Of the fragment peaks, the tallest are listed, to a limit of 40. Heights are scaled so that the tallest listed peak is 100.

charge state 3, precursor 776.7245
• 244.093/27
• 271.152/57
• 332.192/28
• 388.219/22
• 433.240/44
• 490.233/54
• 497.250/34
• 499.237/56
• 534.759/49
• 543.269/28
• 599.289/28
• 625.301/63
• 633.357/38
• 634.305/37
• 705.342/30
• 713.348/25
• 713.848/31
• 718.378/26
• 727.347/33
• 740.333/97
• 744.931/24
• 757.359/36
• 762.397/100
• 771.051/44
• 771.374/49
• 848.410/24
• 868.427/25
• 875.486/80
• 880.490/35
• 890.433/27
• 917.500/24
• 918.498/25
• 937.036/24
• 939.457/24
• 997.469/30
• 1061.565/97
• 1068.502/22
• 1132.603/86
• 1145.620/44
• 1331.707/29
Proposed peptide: RNPEQDKEAQAWIETVTGQK (prob. 0.99)
Modified residues: none; Elemental formula: C99H158N30O35; Calculated mass: 2327.1506 Da
Fragment ions: y7+ at 762.397; b6+ at 740.333; y9+ at 1061.565; y10+ at 1132.603; y8+ at 875.486; b5+ at 625.301; b2+ at 271.152; b8++ at 499.237; b8-H2O++ at 490.233; b9++ at 534.759; parent-NH3+++ at 771.051; y4+ at 433.240; y6+ at 633.357; b11++ at 634.305; b4+ at 497.250; b12++ at 727.347; b8+ at 997.469; y12+ at 1331.707; y3+ at 332.192; internal QD at 244.093; b15-NH3++ at 890.433; b7+ at 868.427; b16-H2O++ at 939.457; b14++ at 848.410; b9+ at 1068.502

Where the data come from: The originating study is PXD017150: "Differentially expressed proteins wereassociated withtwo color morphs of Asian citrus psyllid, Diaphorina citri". The sample was taken from Diaphorina citri. Digested with trypsin. Acquisition was done on Q Exactive.